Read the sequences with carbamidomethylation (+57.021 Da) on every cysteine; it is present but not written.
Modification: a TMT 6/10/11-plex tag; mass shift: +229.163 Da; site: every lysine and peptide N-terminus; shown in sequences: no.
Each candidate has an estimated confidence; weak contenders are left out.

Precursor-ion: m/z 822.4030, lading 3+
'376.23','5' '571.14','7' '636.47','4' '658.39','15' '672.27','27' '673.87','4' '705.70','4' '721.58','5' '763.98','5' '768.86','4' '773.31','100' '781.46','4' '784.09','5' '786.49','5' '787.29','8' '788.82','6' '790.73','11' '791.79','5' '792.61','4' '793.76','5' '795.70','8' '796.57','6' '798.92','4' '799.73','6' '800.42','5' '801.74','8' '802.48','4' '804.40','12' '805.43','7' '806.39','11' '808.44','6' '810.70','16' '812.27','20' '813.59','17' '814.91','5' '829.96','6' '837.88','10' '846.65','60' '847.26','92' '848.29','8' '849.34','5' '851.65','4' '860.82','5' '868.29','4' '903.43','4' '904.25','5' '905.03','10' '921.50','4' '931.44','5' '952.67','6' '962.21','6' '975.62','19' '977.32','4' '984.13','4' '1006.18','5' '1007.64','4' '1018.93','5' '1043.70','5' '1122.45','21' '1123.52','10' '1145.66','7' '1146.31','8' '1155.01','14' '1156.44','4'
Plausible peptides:
  AELDDLRGEDFNGSSNPLMR, secure
Mods: only the fixed ones; Molecular formula: C100[13C]4H166N29[15N]O37S; Monoisotopic mass: 2464.1855 Da; Precursor error: +0.7 ppm; Share of listed intensity explained: 47%; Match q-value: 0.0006; Source protein: Microtubule cross-linking factor 3 (Mtcl3, Q6NZL0); Position in protein: 615-634; Measured neutral mass: 2464.187 Da
What each peak is:
* 773.31 = b5
* 847.26 = y15^2
* 672.27 = b10^2
* 1122.45 = y10
* 975.62 = b16^2 or y9
* 658.39 = b4
* 804.40 = y7
* 790.73 = y14^2
* 837.88 = y15-H2O^2
* 1123.52 = y10 M+1
* 787.29 = y7-NH3
* 805.43 = y7 M+1

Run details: Species in the dataset: Homo sapiens and Mus musculus. Sample conditions: material: hippocampus; tmt channels: Ubqln2 knockout and wild type littermates mixed; method: TMT10-plex SPS-MS3, Orbitrap Fusion; fraction: 10. The sample was digested using trypsin. Fragmentation by CID. Low-resolution MS/MS; allow 0.5 m/z on fragment masses.